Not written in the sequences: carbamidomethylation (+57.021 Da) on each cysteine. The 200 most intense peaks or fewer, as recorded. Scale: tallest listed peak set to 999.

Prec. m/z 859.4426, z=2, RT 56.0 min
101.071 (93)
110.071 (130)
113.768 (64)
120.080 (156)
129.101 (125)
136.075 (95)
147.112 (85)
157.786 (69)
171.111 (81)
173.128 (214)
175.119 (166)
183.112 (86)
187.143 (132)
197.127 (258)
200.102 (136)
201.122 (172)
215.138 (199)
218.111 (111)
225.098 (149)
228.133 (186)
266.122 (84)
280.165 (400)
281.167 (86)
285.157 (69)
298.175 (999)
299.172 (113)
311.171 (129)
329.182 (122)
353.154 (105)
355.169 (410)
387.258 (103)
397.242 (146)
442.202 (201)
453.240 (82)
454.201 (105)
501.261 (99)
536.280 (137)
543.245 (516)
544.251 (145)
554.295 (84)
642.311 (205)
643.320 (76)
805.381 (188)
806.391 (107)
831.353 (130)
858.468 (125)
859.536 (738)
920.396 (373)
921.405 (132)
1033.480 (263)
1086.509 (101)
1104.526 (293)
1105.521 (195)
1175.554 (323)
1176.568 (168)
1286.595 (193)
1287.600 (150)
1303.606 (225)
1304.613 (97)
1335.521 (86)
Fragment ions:
101.071: imm Q
110.071: imm H
136.075: imm Y
173.128: TV-CO internal
183.112: TV-H2O internal
187.143: a2+
197.127: b2-H2O+
200.102: y2-H2O+
201.122: TV internal
215.138: b2+
218.111: y2+
225.098: SH internal
228.133: VQ internal
266.122: HQ internal
298.175: b3-H2O+
353.154: SHQ internal
355.169: y3+
397.242: b4-H2O+
442.202: y4+
454.201: TSHQ internal
543.245: y5+
544.251: y5+ isotope
642.311: y6+
643.320: y6+ isotope
805.381: y7+
806.391: y7+ isotope
920.396: y8+
921.405: y8+ isotope
1033.480: y9+
1086.509: y10-H2O+
1104.526: y10+
1105.521: y10+ isotope
1175.554: y11+
1286.595: y12-NH3+
1287.600: y12-NH3+ isotope
1303.606: y12+
1304.613: y12+ isotope
Leading candidate: ITTVQAAIDYVTSHQA 99%
Modifications: none | Calculated monoisotopic mass: 1716.8683 Da | Mass error: +1.4 ppm | Bonds covered: 12 of 15 | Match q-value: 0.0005 | Neutral mass: 1716.871 Da | Order not shown by the fragments: I1-T2, T3-V4, Q15-A16

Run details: The proteins were cleaved with trypsin. Instrument: Q Exactive HF-X.